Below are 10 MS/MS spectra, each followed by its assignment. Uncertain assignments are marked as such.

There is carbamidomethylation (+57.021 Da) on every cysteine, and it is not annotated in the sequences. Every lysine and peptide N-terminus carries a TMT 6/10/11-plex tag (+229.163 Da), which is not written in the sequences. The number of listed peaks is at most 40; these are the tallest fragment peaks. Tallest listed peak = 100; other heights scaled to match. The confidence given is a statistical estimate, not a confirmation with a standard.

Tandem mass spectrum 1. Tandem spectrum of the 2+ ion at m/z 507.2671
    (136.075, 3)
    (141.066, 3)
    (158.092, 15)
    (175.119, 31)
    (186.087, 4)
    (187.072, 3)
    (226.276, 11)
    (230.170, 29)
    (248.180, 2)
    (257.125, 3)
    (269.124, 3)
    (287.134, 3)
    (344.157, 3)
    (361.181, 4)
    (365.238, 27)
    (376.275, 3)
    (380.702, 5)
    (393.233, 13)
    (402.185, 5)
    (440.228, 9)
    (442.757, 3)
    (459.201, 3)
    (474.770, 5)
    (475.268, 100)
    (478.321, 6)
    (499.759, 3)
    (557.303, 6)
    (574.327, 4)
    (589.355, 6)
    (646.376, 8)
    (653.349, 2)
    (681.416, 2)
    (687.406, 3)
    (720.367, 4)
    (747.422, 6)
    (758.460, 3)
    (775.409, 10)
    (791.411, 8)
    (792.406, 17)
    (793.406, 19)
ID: no peptide assigned

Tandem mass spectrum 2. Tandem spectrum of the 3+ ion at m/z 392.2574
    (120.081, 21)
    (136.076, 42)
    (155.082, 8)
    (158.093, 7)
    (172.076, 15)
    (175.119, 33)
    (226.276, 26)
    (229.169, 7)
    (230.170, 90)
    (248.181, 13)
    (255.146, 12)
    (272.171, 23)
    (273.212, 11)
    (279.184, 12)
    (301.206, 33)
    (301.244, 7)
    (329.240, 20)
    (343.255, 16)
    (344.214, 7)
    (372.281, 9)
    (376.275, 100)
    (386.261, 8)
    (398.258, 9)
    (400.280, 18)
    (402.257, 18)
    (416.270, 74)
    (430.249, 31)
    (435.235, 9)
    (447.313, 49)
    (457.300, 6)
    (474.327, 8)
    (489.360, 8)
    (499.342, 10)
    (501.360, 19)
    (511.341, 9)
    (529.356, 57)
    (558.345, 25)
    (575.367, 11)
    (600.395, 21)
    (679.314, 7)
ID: VSLAQAK
Assignment confidence: 95%
Molecular formula: C47[13C]8H97N11[15N]2O14
Assigned peaks: {"376.275": "y1", "447.313": "y2", "575.367": "y3", "329.240": "b1", "416.270": "b2", "529.356": "b3", "600.395": "b4", "558.345": "y3-NH3", "398.258": "b2-H2O", "511.341": "b3-H2O", "301.244": "a1", "501.360": "a3", "230.170": "cleaved tag"}

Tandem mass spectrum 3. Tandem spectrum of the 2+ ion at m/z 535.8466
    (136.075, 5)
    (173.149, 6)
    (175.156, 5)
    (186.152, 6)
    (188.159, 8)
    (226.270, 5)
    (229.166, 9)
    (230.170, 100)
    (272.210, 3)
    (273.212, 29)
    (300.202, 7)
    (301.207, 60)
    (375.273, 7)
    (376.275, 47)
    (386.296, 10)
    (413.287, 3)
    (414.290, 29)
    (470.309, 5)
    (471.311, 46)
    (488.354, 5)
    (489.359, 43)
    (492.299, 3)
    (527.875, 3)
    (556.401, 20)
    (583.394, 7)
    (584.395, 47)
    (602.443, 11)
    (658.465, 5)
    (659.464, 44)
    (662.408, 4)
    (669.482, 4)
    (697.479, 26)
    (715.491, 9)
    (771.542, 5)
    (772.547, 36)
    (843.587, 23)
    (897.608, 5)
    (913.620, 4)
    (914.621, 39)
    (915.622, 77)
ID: no confident match

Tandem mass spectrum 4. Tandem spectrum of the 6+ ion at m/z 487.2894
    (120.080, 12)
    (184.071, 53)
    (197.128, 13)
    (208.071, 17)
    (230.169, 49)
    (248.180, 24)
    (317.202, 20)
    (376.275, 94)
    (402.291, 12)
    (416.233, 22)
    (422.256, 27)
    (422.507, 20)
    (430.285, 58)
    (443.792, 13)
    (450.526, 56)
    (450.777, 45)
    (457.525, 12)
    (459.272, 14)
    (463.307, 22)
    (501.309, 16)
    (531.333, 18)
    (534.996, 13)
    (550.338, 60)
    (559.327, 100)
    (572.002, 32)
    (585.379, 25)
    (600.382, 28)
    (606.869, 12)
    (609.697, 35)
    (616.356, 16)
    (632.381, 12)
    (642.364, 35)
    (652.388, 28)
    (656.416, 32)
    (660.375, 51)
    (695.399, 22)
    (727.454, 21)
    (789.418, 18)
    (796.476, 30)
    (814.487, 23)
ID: unknown

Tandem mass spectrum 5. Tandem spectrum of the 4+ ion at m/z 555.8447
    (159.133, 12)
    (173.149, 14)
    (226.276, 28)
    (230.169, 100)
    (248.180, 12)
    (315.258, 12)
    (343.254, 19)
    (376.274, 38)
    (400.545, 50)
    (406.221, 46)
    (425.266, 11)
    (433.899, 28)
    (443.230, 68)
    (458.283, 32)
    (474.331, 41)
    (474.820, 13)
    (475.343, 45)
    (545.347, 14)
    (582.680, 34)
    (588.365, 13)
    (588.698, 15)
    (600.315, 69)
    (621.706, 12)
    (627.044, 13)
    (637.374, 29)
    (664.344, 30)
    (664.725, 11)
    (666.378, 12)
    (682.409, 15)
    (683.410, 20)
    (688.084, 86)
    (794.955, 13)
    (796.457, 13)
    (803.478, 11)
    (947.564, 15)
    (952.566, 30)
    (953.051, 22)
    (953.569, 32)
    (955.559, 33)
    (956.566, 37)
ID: LDETIKDKDVK
Assignment confidence: 65%
Alternatives: none of these, 35%
Assigned peaks: {"376.274": "y1", "475.343": "y2", "545.347": "y8+++", "588.365": "y9+++", "343.254": "b1", "458.283": "b2", "637.374": "b7++", "582.680": "b9+++", "315.258": "a1", "230.169": "cleaved tag", "588.698": "y9+++ iso1"}

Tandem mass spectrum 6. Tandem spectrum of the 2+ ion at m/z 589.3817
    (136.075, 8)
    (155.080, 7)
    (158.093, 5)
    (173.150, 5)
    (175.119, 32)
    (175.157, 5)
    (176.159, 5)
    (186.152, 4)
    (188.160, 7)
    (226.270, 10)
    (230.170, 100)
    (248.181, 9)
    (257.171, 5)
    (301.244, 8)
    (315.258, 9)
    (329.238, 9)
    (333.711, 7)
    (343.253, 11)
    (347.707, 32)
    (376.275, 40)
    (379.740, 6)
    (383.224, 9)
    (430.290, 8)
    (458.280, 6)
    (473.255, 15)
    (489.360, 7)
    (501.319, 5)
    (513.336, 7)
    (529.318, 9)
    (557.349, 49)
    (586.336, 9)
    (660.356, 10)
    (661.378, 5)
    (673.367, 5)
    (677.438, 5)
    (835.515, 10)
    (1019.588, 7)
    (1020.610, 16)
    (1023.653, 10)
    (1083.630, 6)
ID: ISASTLK
Assignment confidence: 50%
Alternatives: LSASTLK, 20%; none of these, 30%
The I/L forms fit the peaks equally well.
Assigned peaks (first sequence): {"376.275": "y1", "489.360": "y2", "677.438": "y4", "835.515": "y6", "343.253": "b1", "430.290": "b2", "501.319": "b3", "315.258": "a1", "230.170": "cleaved tag"}

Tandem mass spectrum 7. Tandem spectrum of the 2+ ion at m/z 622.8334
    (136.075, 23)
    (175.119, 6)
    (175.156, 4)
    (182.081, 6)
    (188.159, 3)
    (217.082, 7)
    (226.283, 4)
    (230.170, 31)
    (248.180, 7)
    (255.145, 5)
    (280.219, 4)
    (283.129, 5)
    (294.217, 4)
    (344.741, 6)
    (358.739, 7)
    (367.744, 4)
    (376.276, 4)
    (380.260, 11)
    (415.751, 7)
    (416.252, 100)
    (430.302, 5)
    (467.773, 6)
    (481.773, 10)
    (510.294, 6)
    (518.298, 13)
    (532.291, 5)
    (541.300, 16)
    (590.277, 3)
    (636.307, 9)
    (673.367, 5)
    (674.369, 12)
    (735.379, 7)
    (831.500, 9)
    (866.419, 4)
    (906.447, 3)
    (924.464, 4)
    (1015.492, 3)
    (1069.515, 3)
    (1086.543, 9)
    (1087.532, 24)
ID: none found

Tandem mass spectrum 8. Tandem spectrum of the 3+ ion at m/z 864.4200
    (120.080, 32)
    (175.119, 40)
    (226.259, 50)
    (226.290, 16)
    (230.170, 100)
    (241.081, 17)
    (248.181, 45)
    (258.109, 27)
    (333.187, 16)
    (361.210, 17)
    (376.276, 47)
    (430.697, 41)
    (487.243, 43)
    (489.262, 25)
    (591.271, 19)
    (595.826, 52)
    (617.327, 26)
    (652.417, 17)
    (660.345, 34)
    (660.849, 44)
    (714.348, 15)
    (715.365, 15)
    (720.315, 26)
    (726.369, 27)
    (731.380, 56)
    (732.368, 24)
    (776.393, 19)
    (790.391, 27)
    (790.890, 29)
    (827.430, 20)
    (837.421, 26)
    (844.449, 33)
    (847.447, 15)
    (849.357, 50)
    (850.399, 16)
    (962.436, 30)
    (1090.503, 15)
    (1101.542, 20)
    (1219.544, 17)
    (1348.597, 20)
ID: no confident match

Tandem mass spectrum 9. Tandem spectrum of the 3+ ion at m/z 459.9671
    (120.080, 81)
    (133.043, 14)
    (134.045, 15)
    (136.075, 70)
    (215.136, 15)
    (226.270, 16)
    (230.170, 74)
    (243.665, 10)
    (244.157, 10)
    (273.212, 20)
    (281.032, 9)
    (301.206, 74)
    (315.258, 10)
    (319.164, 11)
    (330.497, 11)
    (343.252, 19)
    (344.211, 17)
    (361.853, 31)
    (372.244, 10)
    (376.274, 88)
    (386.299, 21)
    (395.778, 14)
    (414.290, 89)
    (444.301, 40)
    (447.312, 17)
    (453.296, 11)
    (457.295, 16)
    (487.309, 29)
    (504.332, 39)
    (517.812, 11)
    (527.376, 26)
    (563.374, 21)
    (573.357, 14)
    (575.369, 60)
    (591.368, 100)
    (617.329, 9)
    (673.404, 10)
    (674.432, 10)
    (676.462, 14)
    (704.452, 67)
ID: LTFLVAQK
Assignment confidence: 98%
Molecular formula: C60[13C]8H114N12[15N]2O15
Assigned peaks: {"376.274": "y1", "504.332": "y2", "575.369": "y3", "674.432": "y4", "343.252": "b1", "444.301": "b2", "591.368": "b3", "704.452": "b4", "487.309": "y2-NH3", "244.157": "y2-NH3++", "573.357": "b3-H2O", "315.258": "a1", "563.374": "a3", "120.080": "immonium F", "230.170": "cleaved tag"}

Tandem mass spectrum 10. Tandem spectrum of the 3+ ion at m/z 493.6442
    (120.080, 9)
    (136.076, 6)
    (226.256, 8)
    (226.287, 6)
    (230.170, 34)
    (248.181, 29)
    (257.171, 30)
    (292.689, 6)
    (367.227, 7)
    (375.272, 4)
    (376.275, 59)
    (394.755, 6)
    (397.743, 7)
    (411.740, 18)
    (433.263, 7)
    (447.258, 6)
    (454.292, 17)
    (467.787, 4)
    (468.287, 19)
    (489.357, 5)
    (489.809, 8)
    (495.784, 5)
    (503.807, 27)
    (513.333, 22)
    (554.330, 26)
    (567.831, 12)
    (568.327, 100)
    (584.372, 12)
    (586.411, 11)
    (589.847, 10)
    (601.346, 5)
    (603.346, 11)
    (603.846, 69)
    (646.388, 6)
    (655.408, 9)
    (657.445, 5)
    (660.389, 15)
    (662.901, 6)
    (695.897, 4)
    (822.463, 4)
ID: no confident match

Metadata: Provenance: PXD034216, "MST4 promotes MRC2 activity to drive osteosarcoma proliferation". This sample is of Homo sapiens origin. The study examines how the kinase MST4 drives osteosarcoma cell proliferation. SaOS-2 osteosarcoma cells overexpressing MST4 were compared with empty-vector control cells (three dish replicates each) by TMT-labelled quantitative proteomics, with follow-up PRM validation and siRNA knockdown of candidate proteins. Experimental condition: strain: SaOS-2; material: osteosarcoma cells; tmt mix: MST4 overexpression and empty vector control, three replicates each. The proteins underwent trypsin digestion. Recorded with HCD fragmentation (instrument: Orbitrap Fusion).